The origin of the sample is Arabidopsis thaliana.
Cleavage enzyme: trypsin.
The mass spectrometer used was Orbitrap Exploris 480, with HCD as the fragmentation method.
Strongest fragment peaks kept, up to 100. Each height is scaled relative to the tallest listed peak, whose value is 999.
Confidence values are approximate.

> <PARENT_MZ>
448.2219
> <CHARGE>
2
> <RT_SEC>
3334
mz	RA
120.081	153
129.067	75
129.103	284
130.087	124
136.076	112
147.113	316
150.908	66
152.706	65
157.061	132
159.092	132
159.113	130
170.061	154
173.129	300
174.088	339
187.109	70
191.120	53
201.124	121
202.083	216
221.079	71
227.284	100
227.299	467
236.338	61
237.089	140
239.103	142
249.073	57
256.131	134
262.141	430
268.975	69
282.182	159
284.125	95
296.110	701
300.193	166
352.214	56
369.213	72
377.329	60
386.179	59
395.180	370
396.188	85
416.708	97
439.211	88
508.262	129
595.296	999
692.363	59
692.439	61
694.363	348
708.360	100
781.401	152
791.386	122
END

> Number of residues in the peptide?
It contains 8 residues.

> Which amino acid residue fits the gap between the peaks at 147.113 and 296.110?
The gap is 148.997, which matches cysteine (C) with methylthio (MMTS) blocking, residue mass 148.997.

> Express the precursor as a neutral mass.
A neutral mass of 894.429 Da follows from (m/z − 1.00728) × 2.

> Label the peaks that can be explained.
y1-H2O (129.10), y1-NH3 (130.09), y1 (147.11), internal SV-CO (159.11), internal SL-CO (173.13), a2 (174.09), internal SV (187.11), internal SL (201.12), b2 (202.08), internal VC[Methylthio]-CO (221.08), internal VC[Methylthio] (249.07), internal VSL-H2O (282.18), b3-NH3 (284.13), y2 (296.11), internal VSL (300.19), y3 (395.18), y4 (508.26), y5 (595.30), y6 (694.36), y7 (781.40)

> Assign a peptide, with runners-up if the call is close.
1. NSVSLVC[Methylthio]K (99%)

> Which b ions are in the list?
b2.

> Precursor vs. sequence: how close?
The calculated m/z is 448.2224, so the error is -1.2 ppm.

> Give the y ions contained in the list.
y1, y2, y3, y4, y5, y6 and y7.